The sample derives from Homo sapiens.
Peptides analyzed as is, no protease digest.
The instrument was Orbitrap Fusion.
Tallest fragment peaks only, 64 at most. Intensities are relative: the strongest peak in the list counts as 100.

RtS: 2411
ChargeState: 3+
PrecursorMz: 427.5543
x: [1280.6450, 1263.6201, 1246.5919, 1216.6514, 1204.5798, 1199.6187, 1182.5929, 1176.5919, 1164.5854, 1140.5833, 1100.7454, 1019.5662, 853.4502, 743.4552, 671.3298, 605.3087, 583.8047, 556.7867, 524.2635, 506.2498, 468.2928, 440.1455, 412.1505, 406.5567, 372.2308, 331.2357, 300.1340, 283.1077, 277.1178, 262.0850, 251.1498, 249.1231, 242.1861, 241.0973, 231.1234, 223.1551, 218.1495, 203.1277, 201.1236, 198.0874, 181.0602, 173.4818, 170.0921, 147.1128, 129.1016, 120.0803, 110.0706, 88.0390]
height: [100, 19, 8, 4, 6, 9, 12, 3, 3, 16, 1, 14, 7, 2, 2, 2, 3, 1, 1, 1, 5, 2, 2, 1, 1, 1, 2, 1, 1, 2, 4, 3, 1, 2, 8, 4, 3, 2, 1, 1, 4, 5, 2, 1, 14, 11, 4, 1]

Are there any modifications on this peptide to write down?
Yes, report oxidation on M2.

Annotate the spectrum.
218.1495 -> y2; 331.2357 -> y3; 468.2928 -> y4; 743.4552 -> y6; 372.2308 -> y6++; 1019.5662 -> y8; 583.8047 -> y9++; 262.0850 -> b2; 201.1236 -> y2-NH3; 198.0874 -> b2-CH4SO; 1280.6450 -> precursor; 110.0706 -> H immonium; 120.0803 -> F immonium

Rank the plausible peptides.
1) NM(ox)FEFKHIKA: very high, 99%